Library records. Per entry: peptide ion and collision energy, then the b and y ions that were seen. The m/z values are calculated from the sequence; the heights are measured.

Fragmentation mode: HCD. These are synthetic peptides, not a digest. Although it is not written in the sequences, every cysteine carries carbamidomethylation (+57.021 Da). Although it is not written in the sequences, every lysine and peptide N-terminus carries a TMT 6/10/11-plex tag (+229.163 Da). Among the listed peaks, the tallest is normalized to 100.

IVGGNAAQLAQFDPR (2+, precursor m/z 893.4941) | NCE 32
175.119 6 [y1]
272.172 100 [y2]
343.254 10 [b1]
442.323 6 [b2]
499.344 2 [b3]
556.366 1 [b4]
670.409 3 [b5]
741.446 4 [b6]
812.483 5 [b7]
940.541 7 [b8]
1053.625 5 [b9]
1124.662 4 [b10]
1252.721 2 [b11]
1344.666 3 [y13]
1399.790 1 [b12]
1443.734 5 [y14]
1514.816 25 [b13]

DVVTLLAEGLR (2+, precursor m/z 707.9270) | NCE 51
175.119 52 [y1]
288.203 3 [y2]
345.197 100 [b1]
444.266 48 [b2]
474.267 3 [y4]
543.334 38 [b3]
545.304 4 [y5]
644.382 42 [b4]
658.388 3 [y6]
757.466 13 [b5]
771.472 2 [y7]
870.550 3 [b6]
872.520 2 [y8]
1070.657 2 [y10]

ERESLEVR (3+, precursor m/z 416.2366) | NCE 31
175.119 58 [y1]
258.161 14 [b2(2+)]
258.661 3 [y4(2+)]
274.187 83 [y2]
322.682 9 [b3(2+)]
359.213 9 [b1]
366.198 8 [b4(2+)]
366.698 5 [y6(2+)]
403.230 26 [y3]
422.740 15 [b5(2+)]
444.749 7 [y7(2+)]
487.261 100 [b6(2+)]
516.314 15 [y4]
536.795 16 [b7(2+)]
603.346 20 [y5]
732.389 8 [y6]
973.515 5 [b6]

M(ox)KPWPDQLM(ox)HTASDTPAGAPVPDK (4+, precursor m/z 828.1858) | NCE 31
294.681 31 [y3(2+)]
367.735 1 [b2(2+)]
376.276 19 [y1]
392.742 6 [y5(2+)]
428.260 3 [y6(2+)]
491.303 5 [y2]
509.301 2 [b4(2+)]
540.816 7 [y9(2+)]
585.642 2 [b10(3+)]
588.355 100 [y3]
615.341 4 [b6(2+)]
619.325 2 [b11(3+)]
672.015 1 [b13(3+)]
687.424 7 [y4]
710.357 13 [b14(3+)]
735.913 2 [b8(2+)]
744.039 17 [b15(3+)]
776.390 4 [b16(3+)]
784.477 59 [y5]
800.069 11 [b17(3+)]
809.430 5 [b9(2+)]
819.077 23 [b18(3+)]
842.756 20 [b19(3+)]
855.514 2 [y6]
877.960 3 [b10(2+)]
912.535 7 [y7]
964.002 4 [b12(2+)]
983.572 4 [y8]
1065.032 10 [b14(2+)]
1080.625 7 [y9]
1115.555 10 [b15(2+)]
1164.082 4 [b16(2+)]
1199.600 6 [b17(2+)]
1228.111 4 [b18(2+)]
1263.630 16 [b19(2+)]

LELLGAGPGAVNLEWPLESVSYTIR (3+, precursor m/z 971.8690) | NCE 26
175.119 4 [y1]
288.203 2 [y2]
343.254 2 [b1]
389.251 9 [y3]
472.297 1 [b2]
552.314 7 [y4]
582.817 21 [y10(2+)]
585.381 4 [b3]
639.346 13 [y5]
675.856 26 [y11(2+)]
698.465 12 [b4]
755.486 6 [b5]
825.446 15 [y7]
826.524 31 [b6]
883.545 28 [b7]
954.489 12 [y8]
980.598 1 [b8]
1016.031 3 [y18(2+)]
1037.619 5 [b9]
1044.542 3 [y19(2+)]
1067.573 6 [y9]
1108.656 21 [b10]
1164.626 100 [y10]
1207.725 24 [b11]
1321.768 7 [b12]
1350.705 33 [y11]
1434.852 4 [b13]
1479.748 18 [y12]
1563.894 19 [b14]
1592.832 3 [y13]
1706.875 5 [y14]
1749.974 6 [b15]

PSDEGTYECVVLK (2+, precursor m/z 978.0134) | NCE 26
376.276 73 [y1]
414.255 9 [b2]
489.360 57 [y2]
529.282 100 [b3]
588.428 26 [y3]
658.325 26 [b4]
687.497 8 [y4]
715.346 6 [b5]
816.394 10 [b6]
847.527 16 [y5]
976.570 9 [y6]
1108.500 12 [b8]
1139.633 6 [y7]
1268.530 4 [b9]
1297.702 10 [y9]
1367.599 8 [b10]
1426.745 18 [y10]
1579.751 6 [b12]

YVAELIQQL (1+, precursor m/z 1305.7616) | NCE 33
260.160 2 [y2]
388.219 2 [y3]
393.234 28 [b1]
492.302 29 [b2]
563.339 24 [b3]
692.382 100 [b4]
805.466 99 [b5]
918.550 53 [b6]
1046.608 24 [b7]
1174.667 10 [b8]

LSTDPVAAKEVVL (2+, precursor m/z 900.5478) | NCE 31
231.170 1 [y2]
343.254 20 [b1]
430.286 9 [b2]
531.334 6 [b3]
646.361 100 [b4]
671.411 15 [b9(2+)]
735.932 45 [b10(2+)]
743.414 2 [b5]
785.466 59 [b11(2+)]
816.539 6 [y5]
835.000 64 [b12(2+)]
842.482 6 [b6]
887.576 7 [y6]
913.519 6 [b7]
958.613 7 [y7]
984.556 3 [b8]
1154.735 47 [y9]
1269.762 3 [y10]
1370.809 2 [y11]
1457.841 6 [y12]

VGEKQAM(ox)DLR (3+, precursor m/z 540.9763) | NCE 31
175.119 6 [y1]
288.203 100 [y2]
329.239 3 [b1]
436.784 2 [b4(2+)]
500.813 3 [b5(2+)]
515.303 2 [b3]
536.332 5 [b6(2+)]
553.813 1 [y7(2+)]
609.849 2 [b7(2+)]
646.845 3 [y9(2+)]
667.363 82 [b8(2+)]
723.905 4 [b9(2+)]